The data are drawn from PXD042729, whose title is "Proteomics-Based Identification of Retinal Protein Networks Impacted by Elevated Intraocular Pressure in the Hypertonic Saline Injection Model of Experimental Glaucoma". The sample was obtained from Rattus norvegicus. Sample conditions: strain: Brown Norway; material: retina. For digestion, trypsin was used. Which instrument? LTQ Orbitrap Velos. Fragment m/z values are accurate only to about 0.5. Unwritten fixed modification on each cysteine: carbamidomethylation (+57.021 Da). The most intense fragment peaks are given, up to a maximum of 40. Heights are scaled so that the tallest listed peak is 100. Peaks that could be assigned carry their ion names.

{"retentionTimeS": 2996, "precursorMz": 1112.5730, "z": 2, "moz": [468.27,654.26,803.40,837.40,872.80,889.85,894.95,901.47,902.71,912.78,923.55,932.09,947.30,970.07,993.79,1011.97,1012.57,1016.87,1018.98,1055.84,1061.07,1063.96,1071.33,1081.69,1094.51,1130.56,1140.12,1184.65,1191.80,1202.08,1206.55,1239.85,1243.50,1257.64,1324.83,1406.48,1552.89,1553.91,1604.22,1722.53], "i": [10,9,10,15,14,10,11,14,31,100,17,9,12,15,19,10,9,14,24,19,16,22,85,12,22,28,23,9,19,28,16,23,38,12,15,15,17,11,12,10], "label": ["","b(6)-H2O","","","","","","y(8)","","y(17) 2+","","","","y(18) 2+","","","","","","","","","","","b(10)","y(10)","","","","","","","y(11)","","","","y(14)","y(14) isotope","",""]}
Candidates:
#1 WVDPSSPVLLNDPVLCDVAK | 90%
PTMs: only the fixed ones | Formula: C100H158N24O31S | Theoretical neutral mass: 2223.1246 Da | Cleavages seen: 6 of 19 | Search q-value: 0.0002 | Protein: Similar to aldo-keto reductase family 1, member C12 (Predicted) (Akr1c19, A6JLP3) | Residues: 227-246 | Organism: Rattus norvegicus | Precursor neutral mass: 2223.131 Da